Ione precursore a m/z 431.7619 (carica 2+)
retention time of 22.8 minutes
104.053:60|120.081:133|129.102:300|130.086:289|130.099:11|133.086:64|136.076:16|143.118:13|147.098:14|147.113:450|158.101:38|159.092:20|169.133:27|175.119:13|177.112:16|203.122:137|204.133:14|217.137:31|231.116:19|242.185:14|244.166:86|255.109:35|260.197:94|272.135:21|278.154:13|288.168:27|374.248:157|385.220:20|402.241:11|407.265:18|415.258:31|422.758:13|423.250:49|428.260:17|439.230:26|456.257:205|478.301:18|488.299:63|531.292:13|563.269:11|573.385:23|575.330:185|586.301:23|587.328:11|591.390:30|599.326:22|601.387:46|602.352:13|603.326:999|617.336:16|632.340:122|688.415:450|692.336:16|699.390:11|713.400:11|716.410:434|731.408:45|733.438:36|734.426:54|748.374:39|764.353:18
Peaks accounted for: y1 +K = 147.113; y2 +I = 260.197; y3 +F = 407.265; y4 +A = 478.301; y5 +L = 591.390; y6++ +R = 374.248; b2 +DR = 272.135; b3 +L = 385.220; b4 +A = 456.257; b5 +F = 603.326; b6 +I = 716.410; y1-H2O = 129.102; y1-NH3 = 130.086; y2-H2O = 242.185; b2-NH3 = 255.109; b4-NH3 = 439.230; b5-NH3 = 586.301; b6-NH3 = 699.390; a4 = 428.260; a5 = 575.330; a6 = 688.415; precursor-H2O++ = 422.758; precursor-NH3++ = 423.250; internal RLAF = 488.299; F immonium = 120.081
First choice: DRLAFIK (99%)
PTMs: none
Theoretical neutral mass: 861.5072 Da
Mass error: +2.3 ppm
Backbone bonds with an ion: 6 of 6
Protein match: Peptide chain release factor 3 (prfC, F0RA27)
Protein positions: 310-316
Species: Cellulophaga lytica
Observed mass: 861.509 Da

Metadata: Organisms in this study: Cellulophaga lytica and Pseudosulfitobacter pseudonitzschiae. The protein sample was treated with trypsin for digestion. Run on Orbitrap Exploris 480, fragmented with HCD.